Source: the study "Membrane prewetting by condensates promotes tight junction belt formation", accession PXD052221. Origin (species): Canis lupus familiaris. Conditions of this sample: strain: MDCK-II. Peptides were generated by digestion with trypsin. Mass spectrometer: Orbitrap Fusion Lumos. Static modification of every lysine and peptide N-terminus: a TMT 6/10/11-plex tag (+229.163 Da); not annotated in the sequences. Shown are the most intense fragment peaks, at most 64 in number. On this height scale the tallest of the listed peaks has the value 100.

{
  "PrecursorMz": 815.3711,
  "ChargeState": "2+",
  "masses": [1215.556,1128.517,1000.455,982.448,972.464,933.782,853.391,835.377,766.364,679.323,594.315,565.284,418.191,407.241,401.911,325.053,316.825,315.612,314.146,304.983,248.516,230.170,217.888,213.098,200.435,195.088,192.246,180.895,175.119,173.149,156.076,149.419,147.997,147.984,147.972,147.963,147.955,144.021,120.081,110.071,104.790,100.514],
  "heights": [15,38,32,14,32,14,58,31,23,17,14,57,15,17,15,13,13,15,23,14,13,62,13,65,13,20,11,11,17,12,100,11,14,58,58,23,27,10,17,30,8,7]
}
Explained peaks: y1 = 156.076, y2 = 213.098, intact tag = 230.170, b7 = 853.391, b3 = 565.284, b9 = 1128.517, a8 = 972.464, b8 = 1000.455, b7-H2O = 835.377, imm(H) = 110.071, b6 = 766.364, y3 = 314.146, y2-H2O = 195.088, b5 = 679.323, imm(F) = 120.081, b10 = 1215.556, internal-QSTT = 418.191, b8-H2O = 982.448
Top hit: YGDGGSSFQSTTGH [99%]
Modified residues: only the fixed ones; Formula: C66[13C]4H101N18[15N]O26; Calculated monoisotopic mass: 1628.7270 Da; Intensity explained: 61%; Backbone bonds with an ion: 10 of 13; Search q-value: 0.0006; Termini: one end was not made by the enzyme; Residues whose order the peaks leave open: Y1-D3